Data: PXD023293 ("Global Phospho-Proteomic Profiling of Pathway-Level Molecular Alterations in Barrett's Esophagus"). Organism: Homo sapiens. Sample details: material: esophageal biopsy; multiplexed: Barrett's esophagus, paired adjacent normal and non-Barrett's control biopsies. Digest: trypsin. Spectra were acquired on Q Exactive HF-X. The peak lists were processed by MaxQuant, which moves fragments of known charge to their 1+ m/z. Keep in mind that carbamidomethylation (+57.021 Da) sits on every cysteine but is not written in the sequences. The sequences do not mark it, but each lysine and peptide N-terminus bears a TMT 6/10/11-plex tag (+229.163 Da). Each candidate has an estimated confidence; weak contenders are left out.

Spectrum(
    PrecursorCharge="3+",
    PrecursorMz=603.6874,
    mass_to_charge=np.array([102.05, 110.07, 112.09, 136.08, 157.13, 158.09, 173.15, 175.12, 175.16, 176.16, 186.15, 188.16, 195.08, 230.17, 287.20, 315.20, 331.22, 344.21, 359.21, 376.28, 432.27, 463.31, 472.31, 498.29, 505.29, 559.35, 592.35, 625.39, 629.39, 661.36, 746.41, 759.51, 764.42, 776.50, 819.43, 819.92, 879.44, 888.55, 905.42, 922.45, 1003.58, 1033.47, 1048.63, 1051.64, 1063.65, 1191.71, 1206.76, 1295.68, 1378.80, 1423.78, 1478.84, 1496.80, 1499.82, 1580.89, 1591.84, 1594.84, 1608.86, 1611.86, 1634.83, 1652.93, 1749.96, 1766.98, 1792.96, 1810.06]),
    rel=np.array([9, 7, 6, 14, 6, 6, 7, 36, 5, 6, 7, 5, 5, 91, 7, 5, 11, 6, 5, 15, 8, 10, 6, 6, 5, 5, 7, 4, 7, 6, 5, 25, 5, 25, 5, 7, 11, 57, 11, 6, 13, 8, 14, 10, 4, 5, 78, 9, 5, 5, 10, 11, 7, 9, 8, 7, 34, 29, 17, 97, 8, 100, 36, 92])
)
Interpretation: TTWQNKESK
Match probability: 90%
Chemical formula: C72[13C]12H136N17[15N]3O23 | Calculated monoisotopic mass: 1808.0401 Da | Precursor error: +0.2 ppm | Matched intensity: 16% | Species: Homo sapiens | Neutral mass: 1808.040 Da | Residues whose order the peaks leave open: N5-K6
Fragment matches:
Imm-E	102.05
intact tag	230.17
b1	331.22
y1	376.28
b2	432.27
y2	463.31
y3	592.35
b4	746.41
y5	1063.65
y6	1191.71
y8	1478.84